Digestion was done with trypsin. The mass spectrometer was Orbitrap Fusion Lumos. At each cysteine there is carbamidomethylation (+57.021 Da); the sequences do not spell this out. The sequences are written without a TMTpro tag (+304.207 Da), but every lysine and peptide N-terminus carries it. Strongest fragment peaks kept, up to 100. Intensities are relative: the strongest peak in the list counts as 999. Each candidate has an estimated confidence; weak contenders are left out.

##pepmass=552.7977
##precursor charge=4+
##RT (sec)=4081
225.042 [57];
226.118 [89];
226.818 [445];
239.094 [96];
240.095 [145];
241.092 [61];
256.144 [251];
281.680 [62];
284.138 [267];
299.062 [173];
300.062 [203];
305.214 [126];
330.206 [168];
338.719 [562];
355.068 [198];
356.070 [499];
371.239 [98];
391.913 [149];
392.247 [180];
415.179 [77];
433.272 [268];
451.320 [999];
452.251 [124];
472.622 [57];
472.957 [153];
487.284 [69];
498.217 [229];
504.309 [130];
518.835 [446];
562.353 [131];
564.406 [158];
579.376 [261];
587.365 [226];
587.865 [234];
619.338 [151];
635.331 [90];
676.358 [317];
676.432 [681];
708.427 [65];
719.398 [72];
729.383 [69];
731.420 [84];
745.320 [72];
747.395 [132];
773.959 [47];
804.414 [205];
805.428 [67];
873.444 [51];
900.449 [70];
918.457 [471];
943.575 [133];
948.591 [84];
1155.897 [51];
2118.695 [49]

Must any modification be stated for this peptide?
No, there is none to report.

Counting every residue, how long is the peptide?
Its length is 15 residues.

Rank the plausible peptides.
QADGAGNPWMTVPQK
Match confidence: 0.99

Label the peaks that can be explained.
451.32 is y(1)+ | 676.43 is y(3)+ | 338.72 is y(3)++ | 918.46 is b(7)+ | 676.36 is b(4)+ | 433.27 is b(1)+ | 284.14 is int PW | 579.38 is y(2)+ | 256.14 is int PW-CO | 804.41 is b(6)+ | 330.21 is y(3)-NH3++ | 619.34 is b(3)+ | 747.40 is b(5)+ | 562.35 is y(2)-NH3+ | 504.31 is b(2)+ | 305.21 is cleaved tag | 226.12 is int PQ | 415.18 is int PWM | 719.40 is a(5)+ | 900.45 is b(7)-H2O+ | 487.28 is b(2)-NH3+ | 729.38 is b(5)-H2O+ | 281.68 is y(2)-NH3++

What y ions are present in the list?
y1, y2 and y3.

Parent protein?
30S ribosomal protein S1 (B9G79_12765, A0A1Z3NA98), residues 278 to 292.